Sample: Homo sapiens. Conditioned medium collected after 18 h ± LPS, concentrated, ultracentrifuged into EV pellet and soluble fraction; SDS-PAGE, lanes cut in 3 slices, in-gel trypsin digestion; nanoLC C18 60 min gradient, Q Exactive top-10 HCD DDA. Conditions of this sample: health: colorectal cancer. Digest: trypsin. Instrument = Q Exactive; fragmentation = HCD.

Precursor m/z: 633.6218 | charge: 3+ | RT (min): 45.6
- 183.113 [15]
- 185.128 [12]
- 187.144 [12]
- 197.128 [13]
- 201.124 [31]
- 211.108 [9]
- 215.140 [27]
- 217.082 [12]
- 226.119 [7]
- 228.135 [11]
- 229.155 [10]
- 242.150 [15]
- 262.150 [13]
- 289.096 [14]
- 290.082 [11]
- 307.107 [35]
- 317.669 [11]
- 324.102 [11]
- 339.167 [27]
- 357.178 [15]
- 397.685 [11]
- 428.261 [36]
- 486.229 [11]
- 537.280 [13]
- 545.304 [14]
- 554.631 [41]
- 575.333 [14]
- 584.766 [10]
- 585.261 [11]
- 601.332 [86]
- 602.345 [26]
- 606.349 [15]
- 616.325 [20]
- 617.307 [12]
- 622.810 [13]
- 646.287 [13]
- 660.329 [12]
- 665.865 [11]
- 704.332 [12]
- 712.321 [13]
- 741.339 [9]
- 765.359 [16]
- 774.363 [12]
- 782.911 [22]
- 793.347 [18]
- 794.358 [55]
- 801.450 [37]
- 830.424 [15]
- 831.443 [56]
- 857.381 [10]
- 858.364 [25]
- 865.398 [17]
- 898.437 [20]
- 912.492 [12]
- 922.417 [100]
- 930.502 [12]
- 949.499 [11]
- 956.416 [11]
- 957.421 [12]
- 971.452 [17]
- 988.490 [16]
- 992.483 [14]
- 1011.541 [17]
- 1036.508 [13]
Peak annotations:
ion	m/z
a2	201.124
b2-H2O	211.108
internal IGA	242.150
internal GAC[Carbamidomethyl]	289.096
y5²⁺	317.669
b3-H2O	339.167
b3	357.178
y6²⁺	397.685
y4	537.280
y5-H2O	616.325
y5-NH3	617.307
b6	704.332
y6	794.358
y7	865.398
y8	922.417
Candidate: EVQVTM[Oxidation]C[Carbamidomethyl]IGAC[Carbamidomethyl]PSQFR
Certainty: 90%
Other possibilities: none
Formula: C78H127N23O26S3 | Error: -2.6 ppm | Intensity explained: 29% | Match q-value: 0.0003 | Observed mass: 1897.844 Da